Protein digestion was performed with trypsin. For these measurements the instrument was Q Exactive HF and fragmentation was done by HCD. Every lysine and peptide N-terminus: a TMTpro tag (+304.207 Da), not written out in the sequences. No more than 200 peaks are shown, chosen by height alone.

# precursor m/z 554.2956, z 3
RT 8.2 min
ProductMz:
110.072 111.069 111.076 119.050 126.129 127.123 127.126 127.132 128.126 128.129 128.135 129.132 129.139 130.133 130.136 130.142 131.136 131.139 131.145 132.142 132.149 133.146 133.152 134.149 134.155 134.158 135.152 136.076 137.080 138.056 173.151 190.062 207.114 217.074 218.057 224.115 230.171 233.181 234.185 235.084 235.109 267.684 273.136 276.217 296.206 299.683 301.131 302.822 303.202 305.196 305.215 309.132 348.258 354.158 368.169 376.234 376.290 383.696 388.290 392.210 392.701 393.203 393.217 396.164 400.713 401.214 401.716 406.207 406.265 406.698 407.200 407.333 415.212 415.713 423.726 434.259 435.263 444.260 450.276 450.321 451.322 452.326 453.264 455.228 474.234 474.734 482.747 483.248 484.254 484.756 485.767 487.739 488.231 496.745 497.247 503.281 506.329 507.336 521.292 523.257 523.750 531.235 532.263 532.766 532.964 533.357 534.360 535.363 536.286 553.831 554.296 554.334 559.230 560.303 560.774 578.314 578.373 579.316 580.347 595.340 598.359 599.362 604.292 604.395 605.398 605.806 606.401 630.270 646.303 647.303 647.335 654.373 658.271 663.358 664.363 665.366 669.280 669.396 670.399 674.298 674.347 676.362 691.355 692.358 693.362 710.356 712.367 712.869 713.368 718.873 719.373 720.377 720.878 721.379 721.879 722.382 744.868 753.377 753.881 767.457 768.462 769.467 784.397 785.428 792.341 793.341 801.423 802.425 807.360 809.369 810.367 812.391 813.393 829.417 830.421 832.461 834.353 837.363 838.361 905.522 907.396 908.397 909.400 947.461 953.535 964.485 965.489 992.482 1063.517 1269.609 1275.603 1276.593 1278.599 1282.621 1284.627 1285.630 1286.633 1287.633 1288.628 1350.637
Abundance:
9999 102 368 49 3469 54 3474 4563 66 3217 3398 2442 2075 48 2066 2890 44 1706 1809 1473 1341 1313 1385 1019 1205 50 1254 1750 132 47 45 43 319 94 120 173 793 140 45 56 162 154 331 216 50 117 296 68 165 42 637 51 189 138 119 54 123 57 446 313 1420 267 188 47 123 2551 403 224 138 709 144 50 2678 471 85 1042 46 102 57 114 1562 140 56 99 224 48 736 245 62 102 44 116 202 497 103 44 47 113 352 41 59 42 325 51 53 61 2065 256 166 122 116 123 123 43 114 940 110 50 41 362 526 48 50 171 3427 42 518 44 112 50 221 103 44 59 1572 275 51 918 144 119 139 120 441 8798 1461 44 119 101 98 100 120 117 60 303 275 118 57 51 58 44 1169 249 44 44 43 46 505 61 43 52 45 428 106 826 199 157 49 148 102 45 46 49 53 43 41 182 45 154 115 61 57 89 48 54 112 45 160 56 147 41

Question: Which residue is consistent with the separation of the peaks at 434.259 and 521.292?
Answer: Spacing 87.033 -> serine (S), residue mass 87.032.

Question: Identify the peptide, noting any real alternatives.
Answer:
1. ESGNHYAM[+15.9949]K: 99%

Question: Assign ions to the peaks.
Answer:
451.32: y1
598.36: y2
299.68: y2^2
669.40: y3
832.46: y4
434.26: b1
521.29: b2
578.31: b3
692.36: b4
829.42: b5
415.21: b5^2
992.48: b6
496.75: b6^2
1063.52: b7
532.26: b7^2
534.36: y2-CH4SO
580.35: y2-H2O
267.68: y2-CH4SO^2
605.40: y3-CH4SO
768.46: y4-CH4SO
905.52: y5-CH4SO
503.28: b2-H2O
560.30: b3-H2O
674.35: b4-H2O
812.39: b5-NH3
406.21: b5-H2O^2
406.70: b5-NH3^2
487.74: b6-H2O^2
488.23: b6-NH3^2
523.26: b7-H2O^2
523.75: b7-NH3^2
406.27: a1
664.36: a4
801.42: a5
964.49: a6
532.96: p-CH4SO^3
554.30: p^3
207.11: internal-YA-CO
235.11: internal-YA
273.14: internal-HY-CO
301.13: internal-HY
309.13: internal-GNH
396.16: internal-SGNH
110.07: H immonium
136.08: Y immonium
305.22: cleaved tag
126.13: tag reporter
127.12: tag reporter
127.13: tag reporter
127.13: tag reporter
128.13: tag reporter
128.13: tag reporter
128.14: tag reporter
129.13: tag reporter
129.14: tag reporter
130.13: tag reporter
130.14: tag reporter
130.14: tag reporter
131.14: tag reporter
131.14: tag reporter
131.15: tag reporter
132.14: tag reporter
132.15: tag reporter
133.15: tag reporter
133.15: tag reporter
134.15: tag reporter
134.16: tag reporter
134.16: tag reporter
135.15: tag reporter
111.08: H immonium M+1
137.08: Y immonium M+1
407.20: b5-NH3^2 M+1
415.71: b5^2 M+1
435.26: b1 M+1
452.33: y1 M+1
497.25: b6^2 M+1
532.77: b7^2 M+1
535.36: y2-CH4SO M+1
579.32: b3 M+1
599.36: y2 M+1
606.40: y3-CH4SO M+1
665.37: a4 M+1
670.40: y3 M+1
693.36: b4 M+1
769.47: y4-CH4SO M+1
802.43: a5 M+1
813.39: b5-NH3 M+1
830.42: b5 M+1
965.49: a6 M+1

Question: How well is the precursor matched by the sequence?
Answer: Theoretical m/z 554.2918; mass error +6.8 ppm.